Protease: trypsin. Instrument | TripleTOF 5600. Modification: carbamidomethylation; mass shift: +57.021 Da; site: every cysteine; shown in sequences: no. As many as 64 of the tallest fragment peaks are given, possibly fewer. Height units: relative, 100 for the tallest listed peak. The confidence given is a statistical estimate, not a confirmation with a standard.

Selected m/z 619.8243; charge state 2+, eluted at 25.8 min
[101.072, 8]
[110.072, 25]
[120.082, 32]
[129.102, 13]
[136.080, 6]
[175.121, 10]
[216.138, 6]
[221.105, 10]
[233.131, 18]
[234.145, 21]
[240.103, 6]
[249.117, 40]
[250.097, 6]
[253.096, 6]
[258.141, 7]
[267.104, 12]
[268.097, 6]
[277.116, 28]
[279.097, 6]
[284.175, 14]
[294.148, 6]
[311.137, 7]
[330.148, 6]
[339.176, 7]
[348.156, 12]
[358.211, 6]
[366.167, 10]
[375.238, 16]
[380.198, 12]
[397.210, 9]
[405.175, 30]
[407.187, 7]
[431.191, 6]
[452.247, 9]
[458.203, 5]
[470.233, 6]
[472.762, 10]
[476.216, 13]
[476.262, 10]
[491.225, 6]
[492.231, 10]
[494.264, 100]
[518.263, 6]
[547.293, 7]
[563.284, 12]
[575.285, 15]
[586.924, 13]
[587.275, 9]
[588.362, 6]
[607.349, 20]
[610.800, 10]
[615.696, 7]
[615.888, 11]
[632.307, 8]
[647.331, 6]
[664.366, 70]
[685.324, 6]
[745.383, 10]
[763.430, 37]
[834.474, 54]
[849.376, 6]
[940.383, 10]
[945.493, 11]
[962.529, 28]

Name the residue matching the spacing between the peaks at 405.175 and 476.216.
Gap of 71.041 observed, consistent with residue mass 71.037 for alanine (A).

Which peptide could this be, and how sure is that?
FEQAVGLPYSK (0.99)

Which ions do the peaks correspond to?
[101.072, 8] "immonium Q"
[110.072, 25] "?"
[120.082, 32] "immonium F"
[129.102, 13] "y1-H2O"
[136.080, 6] "?"
[175.121, 10] "?"
[216.138, 6] "y2-H2O"
[221.105, 10] "?"
[233.131, 18] "?"
[234.145, 21] "y2"
[240.103, 6] "?"
[249.117, 40] "?"
[250.097, 6] "?"
[253.096, 6] "?"
[258.141, 7] "?"
[267.104, 12] "?"
[268.097, 6] "?"
[277.116, 28] "b2"
[279.097, 6] "?"
[284.175, 14] "?"
[294.148, 6] "?"
[311.137, 7] "?"
[330.148, 6] "int(PYS-H2O)"
[339.176, 7] "?"
[348.156, 12] "int(PYS)"
[358.211, 6] "?"
[366.167, 10] "?"
[375.238, 16] "?"
[380.198, 12] "?"
[397.210, 9] "y3"
[405.175, 30] "b3"
[407.187, 7] "?"
[431.191, 6] "?"
[452.247, 9] "?"
[458.203, 5] "b4-H2O"
[470.233, 6] "?"
[472.762, 10] "y9-H2O++"
[476.216, 13] "b4"
[476.262, 10] "?"
[491.225, 6] "?"
[492.231, 10] "?"
[494.264, 100] "y4"
[518.263, 6] "?"
[547.293, 7] "?"
[563.284, 12] "?"
[575.285, 15] "b5"
[586.924, 13] "?"
[587.275, 9] "?"
[588.362, 6] "?"
[607.349, 20] "y5"
[610.800, 10] "?"
[615.696, 7] "?"
[615.888, 11] "?"
[632.307, 8] "b6"
[647.331, 6] "y6-NH3"
[664.366, 70] "y6"
[685.324, 6] "?"
[745.383, 10] "b7"
[763.430, 37] "y7"
[834.474, 54] "y8"
[849.376, 6] "?"
[940.383, 10] "?"
[945.493, 11] "y9-NH3"
[962.529, 28] "y9"

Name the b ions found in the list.
b2, b3, b4, b5, b6 and b7.